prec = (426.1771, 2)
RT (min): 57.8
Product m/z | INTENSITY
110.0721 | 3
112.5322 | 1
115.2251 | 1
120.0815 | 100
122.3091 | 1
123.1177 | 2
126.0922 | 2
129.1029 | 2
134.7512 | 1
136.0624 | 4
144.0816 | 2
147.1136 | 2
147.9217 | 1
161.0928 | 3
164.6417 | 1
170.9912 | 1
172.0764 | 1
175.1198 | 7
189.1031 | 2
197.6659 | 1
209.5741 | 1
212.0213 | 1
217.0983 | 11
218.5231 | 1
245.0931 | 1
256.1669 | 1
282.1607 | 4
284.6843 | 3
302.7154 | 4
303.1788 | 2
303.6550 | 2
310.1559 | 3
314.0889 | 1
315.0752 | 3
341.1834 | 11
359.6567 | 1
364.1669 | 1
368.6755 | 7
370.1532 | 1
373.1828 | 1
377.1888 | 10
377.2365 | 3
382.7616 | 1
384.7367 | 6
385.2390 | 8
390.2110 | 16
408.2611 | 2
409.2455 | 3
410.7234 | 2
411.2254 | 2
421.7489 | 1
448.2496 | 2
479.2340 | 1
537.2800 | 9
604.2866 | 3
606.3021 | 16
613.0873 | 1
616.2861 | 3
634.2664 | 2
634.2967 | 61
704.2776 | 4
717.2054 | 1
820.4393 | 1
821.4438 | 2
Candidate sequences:
- S(+79.97)FFASGR: medium
- FS(+79.97)FASGR: very low
Fragment annotation (first sequence): 120.0815 = imm. F | 175.1198 = y1 | 217.0983 = b2-H3PO4 | 315.0752 = b2 | 364.1669 = b3-H3PO4 | 373.1828 = y4-NH3 | 377.1888 = precursor-H3PO4++ | 390.2110 = y4 | 537.2800 = y5

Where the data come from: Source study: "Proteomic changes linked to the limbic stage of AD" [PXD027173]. Species of origin: Homo sapiens. Proteolysis was carried out with trypsin. Spectra from Q Exactive HF, fragmentation method HCD.